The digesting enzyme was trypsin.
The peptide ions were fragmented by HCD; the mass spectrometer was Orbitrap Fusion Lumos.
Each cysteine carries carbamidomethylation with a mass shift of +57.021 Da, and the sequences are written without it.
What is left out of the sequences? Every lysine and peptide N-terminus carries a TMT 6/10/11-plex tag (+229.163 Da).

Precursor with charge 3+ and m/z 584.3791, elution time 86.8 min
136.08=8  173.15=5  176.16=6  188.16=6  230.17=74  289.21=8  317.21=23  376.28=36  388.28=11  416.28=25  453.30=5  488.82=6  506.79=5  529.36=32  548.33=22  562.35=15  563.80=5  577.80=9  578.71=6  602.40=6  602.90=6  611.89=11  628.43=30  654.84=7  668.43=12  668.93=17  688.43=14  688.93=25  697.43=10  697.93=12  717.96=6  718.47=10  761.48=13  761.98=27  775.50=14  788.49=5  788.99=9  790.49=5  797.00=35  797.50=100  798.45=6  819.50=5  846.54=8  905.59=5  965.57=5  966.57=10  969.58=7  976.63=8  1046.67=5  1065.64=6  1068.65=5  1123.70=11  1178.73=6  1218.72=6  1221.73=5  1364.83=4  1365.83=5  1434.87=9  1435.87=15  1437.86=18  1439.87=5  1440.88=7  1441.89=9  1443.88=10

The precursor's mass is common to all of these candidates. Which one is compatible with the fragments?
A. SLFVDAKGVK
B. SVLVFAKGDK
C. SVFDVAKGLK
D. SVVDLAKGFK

SVLVFAKGDK, labeled B. Looking at matched b and y ions, we get 4 for A, 19 for B, 6 for C and 6 for D.

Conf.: confident
What each peak is:
230.17	tag ion
376.28	y1
529.36	b3
628.43	b4
416.28	b2
317.21	b1
548.33	y3
668.93	y8²⁺+i
562.35	y6²⁺
775.50	b5
688.43	b9²⁺
668.43	y8²⁺
1123.70	y6
611.89	y7²⁺
388.28	a2
718.47	y9²⁺+i
976.63	y5
846.54	b6
289.21	a1
488.82	y5²⁺
602.90	b7²⁺+i
602.40	b7²⁺
717.96	y9²⁺
905.59	y4
453.30	y4²⁺